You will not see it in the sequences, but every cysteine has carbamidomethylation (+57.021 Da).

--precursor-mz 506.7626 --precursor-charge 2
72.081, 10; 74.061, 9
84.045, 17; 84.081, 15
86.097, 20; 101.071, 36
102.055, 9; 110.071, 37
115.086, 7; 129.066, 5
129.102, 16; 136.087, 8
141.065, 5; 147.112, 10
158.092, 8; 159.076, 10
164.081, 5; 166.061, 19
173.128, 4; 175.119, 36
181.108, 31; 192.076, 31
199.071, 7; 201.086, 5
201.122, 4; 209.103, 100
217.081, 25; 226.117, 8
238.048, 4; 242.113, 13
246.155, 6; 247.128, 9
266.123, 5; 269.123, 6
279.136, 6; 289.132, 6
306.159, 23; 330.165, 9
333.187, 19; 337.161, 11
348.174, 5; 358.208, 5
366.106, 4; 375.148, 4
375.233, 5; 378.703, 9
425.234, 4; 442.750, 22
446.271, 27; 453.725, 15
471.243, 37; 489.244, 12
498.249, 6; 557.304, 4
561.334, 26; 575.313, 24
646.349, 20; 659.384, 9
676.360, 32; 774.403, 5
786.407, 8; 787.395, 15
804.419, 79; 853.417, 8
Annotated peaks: y1 +R 175.119 | y3 +SL 375.233 | y5 +SV 561.334 | y6 +D 676.360 | y7 +Q 804.419 | y8++ +H 471.243 | b2 +AH 209.103 | b3 +Q 337.161 | y1-NH3 158.092 | y3-NH3 358.208 | y7-H2O 786.407 | y7-NH3 787.395 | a2 181.108 | precursor-NH3++ 498.249 | internal-SL-CO 173.128 | internal-SL 201.122 | internal-HQ 266.123 | V immonium 72.081 | Q-NH3 immonium 84.045 | L/I immonium 86.097 | Q immonium 101.071 | H immonium 110.071
Proposed peptides:
  AHQDSVSLR - high
Calculated mass: 1011.5098 Da
Precursor error: +0.9 ppm
Explained intensity: 53%
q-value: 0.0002
Species: Mus musculus
Observed mass: 1011.511 Da
Stretches of unproven order: S5-V6, S7-L8

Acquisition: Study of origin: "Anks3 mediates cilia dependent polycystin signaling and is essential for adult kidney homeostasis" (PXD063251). The sample material stems from Mus musculus. The proteins underwent trypsin digestion. The mass spectrometer was Q Exactive Plus.